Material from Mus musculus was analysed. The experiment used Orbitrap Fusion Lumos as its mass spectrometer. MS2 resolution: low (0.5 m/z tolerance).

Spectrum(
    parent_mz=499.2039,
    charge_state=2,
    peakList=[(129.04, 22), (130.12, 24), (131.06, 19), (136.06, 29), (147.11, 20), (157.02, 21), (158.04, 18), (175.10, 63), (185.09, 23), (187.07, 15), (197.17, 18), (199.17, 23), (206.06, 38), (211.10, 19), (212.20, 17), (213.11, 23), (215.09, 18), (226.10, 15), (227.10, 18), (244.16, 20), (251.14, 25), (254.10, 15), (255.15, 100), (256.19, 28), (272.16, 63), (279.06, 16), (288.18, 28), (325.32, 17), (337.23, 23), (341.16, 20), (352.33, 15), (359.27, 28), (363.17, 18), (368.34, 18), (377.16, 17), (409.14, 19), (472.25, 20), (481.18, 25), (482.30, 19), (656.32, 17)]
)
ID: ENSEVS(ph)PR (prob. 55%); else ENS(ph)EVSPR (prob. 45%)
Source protein: Inositol 1,4,5-trisphosphate-gated calcium channel ITPR3 (Itpr3, P70227)
Protein's organism: Mus musculus
Precursor neutral mass: 996.393 Da
Interpreted peaks (top candidate):
157.02	y1-18
175.10	y1
226.10	b2-18
227.10	b2-17
244.16	b2
254.10	y2-18
255.15	y2-17
272.16	y2
341.16	y3-98
656.32	y6-98